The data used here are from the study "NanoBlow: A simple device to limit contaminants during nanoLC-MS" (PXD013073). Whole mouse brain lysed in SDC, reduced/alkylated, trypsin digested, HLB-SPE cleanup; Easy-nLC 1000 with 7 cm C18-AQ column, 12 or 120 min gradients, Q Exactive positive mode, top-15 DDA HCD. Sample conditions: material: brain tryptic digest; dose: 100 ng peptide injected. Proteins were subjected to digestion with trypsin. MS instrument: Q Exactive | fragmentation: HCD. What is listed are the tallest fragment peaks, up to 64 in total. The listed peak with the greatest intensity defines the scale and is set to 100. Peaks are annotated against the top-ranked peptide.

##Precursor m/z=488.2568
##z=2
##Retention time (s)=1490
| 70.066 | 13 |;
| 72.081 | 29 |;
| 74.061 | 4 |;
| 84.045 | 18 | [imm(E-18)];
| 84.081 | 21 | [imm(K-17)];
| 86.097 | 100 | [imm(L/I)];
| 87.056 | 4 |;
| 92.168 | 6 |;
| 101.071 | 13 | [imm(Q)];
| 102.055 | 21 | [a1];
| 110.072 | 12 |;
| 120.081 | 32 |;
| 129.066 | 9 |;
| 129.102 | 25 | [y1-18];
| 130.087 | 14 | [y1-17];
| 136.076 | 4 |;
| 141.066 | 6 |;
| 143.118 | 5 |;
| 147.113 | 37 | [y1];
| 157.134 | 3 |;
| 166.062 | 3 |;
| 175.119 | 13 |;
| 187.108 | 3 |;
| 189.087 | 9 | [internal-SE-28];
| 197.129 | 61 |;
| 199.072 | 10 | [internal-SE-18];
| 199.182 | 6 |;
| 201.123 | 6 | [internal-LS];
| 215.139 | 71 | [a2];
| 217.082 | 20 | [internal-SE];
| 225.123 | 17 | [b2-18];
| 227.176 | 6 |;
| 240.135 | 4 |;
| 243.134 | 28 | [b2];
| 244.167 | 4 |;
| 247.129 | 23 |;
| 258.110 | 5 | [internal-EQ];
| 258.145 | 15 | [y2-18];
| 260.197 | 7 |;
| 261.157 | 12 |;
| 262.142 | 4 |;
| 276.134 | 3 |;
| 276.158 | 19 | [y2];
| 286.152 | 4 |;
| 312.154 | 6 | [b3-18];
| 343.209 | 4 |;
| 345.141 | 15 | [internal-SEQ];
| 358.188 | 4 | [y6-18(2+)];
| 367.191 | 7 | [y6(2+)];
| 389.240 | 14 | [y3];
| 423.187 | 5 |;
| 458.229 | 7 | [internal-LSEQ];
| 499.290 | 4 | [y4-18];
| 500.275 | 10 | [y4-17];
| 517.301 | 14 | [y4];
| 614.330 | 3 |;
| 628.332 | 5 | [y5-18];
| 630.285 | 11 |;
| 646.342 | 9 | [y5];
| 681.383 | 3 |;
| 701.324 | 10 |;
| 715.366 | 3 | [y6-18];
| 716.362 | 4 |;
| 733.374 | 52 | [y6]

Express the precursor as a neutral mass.
With 1.00728 as the proton mass, (m/z − 1.00728) × 2 = 974.499 Da.

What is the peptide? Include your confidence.
ELSEQIEK
Chance of being right: 0.99
Next best: none

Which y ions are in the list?
y1, y2, y3, y4, y5 and y6.

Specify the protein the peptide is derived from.
Ezrin (Ezr, P26040), residues 364 to 371.

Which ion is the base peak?
Identity of m/z 86.097: imm(L/I) - the immonium ion of leucine or isoleucine.